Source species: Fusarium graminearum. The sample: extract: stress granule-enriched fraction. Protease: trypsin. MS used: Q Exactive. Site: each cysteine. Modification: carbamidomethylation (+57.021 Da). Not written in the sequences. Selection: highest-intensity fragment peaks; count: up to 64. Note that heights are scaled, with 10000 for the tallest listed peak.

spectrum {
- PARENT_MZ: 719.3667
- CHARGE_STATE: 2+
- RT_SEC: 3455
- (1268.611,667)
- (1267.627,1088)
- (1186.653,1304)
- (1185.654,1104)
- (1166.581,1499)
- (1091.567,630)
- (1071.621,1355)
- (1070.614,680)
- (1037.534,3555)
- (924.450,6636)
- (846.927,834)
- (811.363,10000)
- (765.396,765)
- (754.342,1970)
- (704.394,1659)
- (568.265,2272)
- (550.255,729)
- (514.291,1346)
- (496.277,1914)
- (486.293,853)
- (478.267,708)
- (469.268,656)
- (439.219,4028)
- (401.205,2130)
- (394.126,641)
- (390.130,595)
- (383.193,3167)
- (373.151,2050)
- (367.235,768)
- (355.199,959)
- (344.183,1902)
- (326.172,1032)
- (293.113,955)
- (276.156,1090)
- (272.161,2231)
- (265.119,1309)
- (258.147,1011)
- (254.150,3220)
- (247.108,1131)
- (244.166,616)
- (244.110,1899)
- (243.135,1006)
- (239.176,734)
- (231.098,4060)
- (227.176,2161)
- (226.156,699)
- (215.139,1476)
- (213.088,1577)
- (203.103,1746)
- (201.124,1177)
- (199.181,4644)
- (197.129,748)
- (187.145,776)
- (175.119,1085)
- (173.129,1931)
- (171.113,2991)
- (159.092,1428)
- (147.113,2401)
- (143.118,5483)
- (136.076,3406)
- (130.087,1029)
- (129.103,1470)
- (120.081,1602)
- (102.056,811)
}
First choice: GLTELLGWEYEK
Est. probability: 0.99
Mods: none
Calculated mass: 1436.7187 Da
Bonds covered: 10 of 11
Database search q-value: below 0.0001
From protein: Methyltransferase (FUG_LOCUS386941, A0A4U9EYT3)
Position in protein: 298-309
Order not fixed by the main ion series: G1-L2
Matched peaks:
102.056	imm E
129.103	y1-18
130.087	y1-17
136.076	imm Y
143.118	a2
147.113	y1
159.092	imm W
171.113	b2
187.145	int. LT-28
197.129	int. LT-18
199.181	int. LL-28
203.103	int. TE-28
213.088	int. TE-18
215.139	int. LT
227.176	int. LL
231.098	int. TE
243.135	int. EL
244.110	int. GW
244.166	a3
254.150	b3-18
258.147	y2-18
265.119	int. EY-28
272.161	b3
276.156	y2
293.113	int. EY
326.172	int. LTE-18
344.183	int. LTE
373.151	int. GWE
383.193	b4-18
401.205	b4
439.219	y3
486.293	a5
496.277	b5-18
514.291	b5
550.255	y4-18
568.265	y4
754.342	y5
811.363	y6
924.450	y7
1037.534	y8
1166.581	y9
1267.627	y10